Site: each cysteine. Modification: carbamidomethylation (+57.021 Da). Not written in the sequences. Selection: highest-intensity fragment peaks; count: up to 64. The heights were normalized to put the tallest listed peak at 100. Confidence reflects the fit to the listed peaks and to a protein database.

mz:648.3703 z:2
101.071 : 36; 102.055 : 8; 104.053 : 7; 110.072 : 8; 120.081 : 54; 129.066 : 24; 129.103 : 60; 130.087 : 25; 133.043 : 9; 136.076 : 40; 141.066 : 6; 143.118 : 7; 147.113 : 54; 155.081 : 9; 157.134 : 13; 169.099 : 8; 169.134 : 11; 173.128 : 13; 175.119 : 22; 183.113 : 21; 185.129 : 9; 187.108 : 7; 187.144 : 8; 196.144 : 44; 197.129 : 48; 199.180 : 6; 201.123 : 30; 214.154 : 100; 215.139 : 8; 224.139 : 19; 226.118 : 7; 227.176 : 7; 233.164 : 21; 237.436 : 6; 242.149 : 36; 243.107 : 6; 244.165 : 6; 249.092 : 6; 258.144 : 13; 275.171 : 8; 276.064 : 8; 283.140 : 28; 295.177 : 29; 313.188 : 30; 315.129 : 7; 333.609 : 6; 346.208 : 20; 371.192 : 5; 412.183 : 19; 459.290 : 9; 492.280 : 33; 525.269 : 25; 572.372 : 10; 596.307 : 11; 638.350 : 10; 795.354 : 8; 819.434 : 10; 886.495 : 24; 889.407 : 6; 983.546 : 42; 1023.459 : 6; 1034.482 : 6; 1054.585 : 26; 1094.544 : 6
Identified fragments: [(214.154, "a2"), (129.103, "y1-H2O"), (147.113, "y1"), (983.546, "y9"), (101.071, "a1"), (242.149, "b2"), (492.280, "y9(2+)"), (313.188, "b3"), (295.177, "b3-H2O"), (283.140, "int PGQ"), (1054.585, "y10"), (525.269, "int PGQEI"), (130.087, "y1-NH3"), (886.495, "y8"), (346.208, "y3"), (224.139, "b2-H2O"), (412.183, "int PGQE"), (157.134, "int IA-CO"), (258.144, "y2-NH3"), (819.434, "b8-H2O"), (572.372, "y5"), (638.350, "int PGQEII"), (155.081, "int PG"), (459.290, "y4"), (185.129, "int IA"), (169.099, "int AP"), (102.055, "immonium E"), (275.171, "y2"), (227.176, "int II"), (315.129, "int GQE"), (226.118, "int APG"), (199.180, "int II-CO"), (371.192, "int QEI")]
Rank 1: QIAPGQEIIAQK, probability 0.99
Mods: none
Monoisotopic mass: 1294.7245 Da
Precursor mass error: +1.2 ppm
Explained intensity: 61%
Bond coverage: 8 of 11
Observed mass: 1294.726 Da
Cleavage: one end was not made by the enzyme

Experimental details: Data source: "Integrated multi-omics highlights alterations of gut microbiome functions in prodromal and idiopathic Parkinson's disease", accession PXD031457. Sample details: organism: human gut metagenome; material: feces. The enzyme used for digestion was trypsin. The instrument in this experiment was Q Exactive HF.